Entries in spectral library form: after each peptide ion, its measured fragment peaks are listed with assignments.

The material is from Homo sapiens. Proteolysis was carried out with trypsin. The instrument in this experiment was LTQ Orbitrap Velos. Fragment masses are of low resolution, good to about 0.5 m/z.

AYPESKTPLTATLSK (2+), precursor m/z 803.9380
- 314.03	1 <b3-H2O>
- 442.14	4
- 443.01	1
- 548.14	1 <b5>
- 573.95	2 <y11++>
- 620.26	1 <y6>
- 669.01	1
- 676.15	2 <b6>
- 677.82	3 <y13-H2O++>
- 678.33	4
- 686.97	100 <y13++>
- 687.79	8
- 768.28	1
- 777.25	5 <b7>
- 778.25	2 <b7 iso1>
- 786.04	2
- 794.85	10 <prec-H2O++>
- 795.47	7
- 830.38	9 <y8>
- 831.34	3 <y8 iso1>
- 931.44	12 <y9>
- 932.40	6 <y9 iso1>
- 1059.47	2 <y10>
- 1146.55	4 <y11>
- 1147.49	3 <y11 iso1>
- 1372.58	2
- 1373.56	3 <b13>
- 1374.51	1 <b13 iso1>
Est. probability: 0.99

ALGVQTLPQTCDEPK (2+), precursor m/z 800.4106
- 244.06	2 <y2>
- 313.15	3 <a4>
- 341.06	3 <b4>
- 355.01	3 <y3-H2O>
- 469.16	5 <b5>
- 499.12	3
- 537.19	4
- 552.29	5 <b6-H2O>
- 553.14	2
- 555.26	3
- 570.20	9 <b6>
- 571.17	3 <b6 iso1>
- 572.23	2
- 612.32	3
- 621.15	3
- 621.74	2
- 630.13	4 <y11++>
- 637.25	2
- 654.46	3
- 665.29	18 <b7-H2O>
- 666.27	8
- 669.19	4
- 670.86	3
- 672.22	3
- 675.10	2 <y6-NH3>
- 682.71	2
- 683.28	38 <b7>
- 684.13	7 <b7 iso1>
- 689.57	2
- 692.14	3 <y6>
- 699.30	2
- 708.33	5 <y13++>
- 736.21	2
- 739.35	3
- 742.00	2
- 743.16	13
- 756.23	3
- 759.70	2
- 764.20	11
- 765.14	4
- 771.18	2
- 772.16	4
- 774.15	2
- 777.01	2
- 778.08	3
- 779.90	4
- 782.26	48
- 783.17	13
- 785.51	2
- 789.04	2
- 790.70	7
- 791.23	33 <prec-H2O++>
- 791.94	9
- 917.25	100 <y8>
- 918.21	19 <y8 iso1>
- 1030.27	14 <y9>
- 1031.30	2 <y9 iso1>
- 1131.34	20 <y10>
- 1132.27	4 <y10 iso1>
- 1241.33	2 <y11-H2O>
- 1242.45	3 <y11-NH3>
- 1259.40	16 <y11>
- 1260.42	4 <y11 iso1>
- 1356.40	7 <b13>
Est. probability: 0.99